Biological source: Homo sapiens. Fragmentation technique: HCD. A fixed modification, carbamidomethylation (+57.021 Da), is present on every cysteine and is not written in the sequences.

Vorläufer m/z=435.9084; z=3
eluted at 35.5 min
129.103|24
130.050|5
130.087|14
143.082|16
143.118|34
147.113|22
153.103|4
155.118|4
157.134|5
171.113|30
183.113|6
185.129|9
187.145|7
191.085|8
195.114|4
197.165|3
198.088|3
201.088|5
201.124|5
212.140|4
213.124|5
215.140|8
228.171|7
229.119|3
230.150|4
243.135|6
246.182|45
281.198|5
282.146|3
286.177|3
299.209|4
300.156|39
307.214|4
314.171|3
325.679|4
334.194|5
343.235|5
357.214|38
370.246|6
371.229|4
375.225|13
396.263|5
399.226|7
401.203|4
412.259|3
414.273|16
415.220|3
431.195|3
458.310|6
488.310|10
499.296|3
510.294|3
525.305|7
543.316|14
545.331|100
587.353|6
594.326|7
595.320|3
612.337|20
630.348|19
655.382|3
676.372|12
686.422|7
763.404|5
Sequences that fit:
- KTLAESMGIEVK (prob. 99%)
Calculated mass: 1304.7010 Da; Backbone bonds with an ion: 10 of 11; Protein's organism: Homo sapiens; Measured neutral mass: 1304.703 Da; Order not shown by the fragments: K1-T2
Assignments: 129.103 [y1-H2O] | 130.087 [y1-NH3] | 143.118 [int(GI-CO)] | 147.113 [y1] | 157.134 [int(LA-CO)] | 171.113 [int(GI)] | 185.129 [int(LA)] | 187.145 [int(TL-CO)] | 201.088 [int(AE)] | 201.124 [int(EV-CO)] | 212.140 [b2-H2O] | 213.124 [b2-NH3] | 215.140 [int(TL)] | 228.171 [y2-H2O] | 229.119 [int(EV)] | 230.150 [b2] | 243.135 [int(IE)] | 246.182 [y2] | 282.146 [int(GIE-H2O)] | 286.177 [int(TLA)] | 300.156 [int(GIE)] | 314.171 [int(LAE)] | 343.235 [b3] | 357.214 [y3-H2O] | 375.225 [y3] | 396.263 [b4-H2O] | 399.226 [int(GIEV)] | 401.203 [int(LAES)] | 414.273 [b4] | 415.220 [int(TLAE)] | 431.195 [int(MGIE)] | 488.310 [y4] | 525.305 [b5-H2O] | 543.316 [b5] | 545.331 [y5] | 612.337 [b6-H2O] | 630.348 [b6] | 676.372 [y6] | 763.404 [y7]